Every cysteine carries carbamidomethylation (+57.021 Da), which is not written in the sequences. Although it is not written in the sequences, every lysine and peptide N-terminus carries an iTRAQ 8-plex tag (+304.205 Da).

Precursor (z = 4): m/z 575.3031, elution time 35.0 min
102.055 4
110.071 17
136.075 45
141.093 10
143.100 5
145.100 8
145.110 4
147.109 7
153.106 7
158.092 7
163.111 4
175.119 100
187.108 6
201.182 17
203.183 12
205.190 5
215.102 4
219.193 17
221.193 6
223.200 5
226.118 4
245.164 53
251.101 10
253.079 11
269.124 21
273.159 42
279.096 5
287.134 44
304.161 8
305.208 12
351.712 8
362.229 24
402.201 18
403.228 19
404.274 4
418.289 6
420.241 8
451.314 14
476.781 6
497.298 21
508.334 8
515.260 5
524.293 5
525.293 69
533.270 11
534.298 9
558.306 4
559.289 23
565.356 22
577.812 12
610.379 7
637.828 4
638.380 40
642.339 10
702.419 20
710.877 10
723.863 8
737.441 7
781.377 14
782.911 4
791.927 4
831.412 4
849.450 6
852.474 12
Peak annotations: y1 +K at 451.314 | y2 +G at 508.334 | y3 +G at 565.356 | y4 +H at 702.419 | y4(2+) at 351.712 | y5(2+) +H at 420.241 | y6(2+) +L at 476.781 | y7(2+) +D at 534.298 | y8(2+) +S at 577.812 | y9(2+) +E at 642.339 | y10(2+) +Y at 723.863 | y11(2+) +D at 781.377 | b1 +G at 362.229 | b2 +Y at 525.293 | b3 +I at 638.380 | b4 +V at 737.441 | b5 +D at 852.474 | a2 at 497.298 | a3 at 610.379 | int. VD-CO at 187.108 | int. VD at 215.102 | int. DY-CO at 251.101 | int. DY at 279.096 | immonium E at 102.055 | immonium H at 110.071 | immonium Y at 136.075
ID: GYIVDYESDLHHGGK
Confidence: 0.99
Also possible: none close
Modified residues: only the fixed ones
Calculated monoisotopic mass: 2297.1902 Da
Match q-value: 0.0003
Neutral mass: 2297.183 Da
Stretches of unproven order: none

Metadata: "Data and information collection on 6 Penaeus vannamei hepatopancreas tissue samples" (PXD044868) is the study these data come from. Source organism: Penaeus vannamei. Digestion of the proteins employed trypsin. Spectra were acquired on Q Exactive HF.